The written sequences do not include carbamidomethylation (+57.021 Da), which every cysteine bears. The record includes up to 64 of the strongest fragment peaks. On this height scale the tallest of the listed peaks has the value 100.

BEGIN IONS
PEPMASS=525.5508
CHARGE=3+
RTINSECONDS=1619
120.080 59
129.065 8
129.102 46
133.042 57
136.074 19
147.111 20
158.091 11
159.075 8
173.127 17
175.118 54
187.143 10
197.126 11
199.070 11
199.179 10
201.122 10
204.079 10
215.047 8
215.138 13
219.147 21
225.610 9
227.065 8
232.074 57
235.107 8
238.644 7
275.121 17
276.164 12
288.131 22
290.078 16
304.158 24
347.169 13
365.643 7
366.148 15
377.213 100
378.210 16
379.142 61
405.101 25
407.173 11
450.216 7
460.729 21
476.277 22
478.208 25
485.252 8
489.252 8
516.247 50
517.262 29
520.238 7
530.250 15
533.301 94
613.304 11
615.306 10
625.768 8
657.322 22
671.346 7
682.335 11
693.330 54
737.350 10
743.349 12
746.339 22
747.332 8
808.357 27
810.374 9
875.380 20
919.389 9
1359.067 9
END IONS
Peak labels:
y1 175.118
y2 276.164
y3 377.213
y4 476.277
y4²⁺ 238.644
y5 533.301
y6 693.330
y6²⁺ 347.169
y7 808.357
b2 232.074
b3 379.142
b4 478.208
y1-NH3 158.091
y8-H2O 919.389
a2 204.079
a4 450.216
internal-VT-CO 173.127
internal-VT 201.122
internal-CE 290.078
internal-CFV 407.173
imm F 120.080
imm C(cam) 133.042
Best hit: ACFVCEDCGVTTR
P(correct): 0.99
PTMs: only the fixed ones
Elemental formula: C62H99N19O23S3
Source protein: DNA replication licensing factor mcm-6 (mcm-6, P34647)
Location: 153-165
Observed mass: 1573.631 Da

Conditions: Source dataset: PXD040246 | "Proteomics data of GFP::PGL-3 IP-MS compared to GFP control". Sample source (organism): Caenorhabditis elegans. The sample: material: embryos; treatment: heat stress (26 °C); extract: GFP-Trap immunoprecipitation. Proteins were digested with trypsin. How were the spectra acquired? On Orbitrap Exploris 480, using HCD.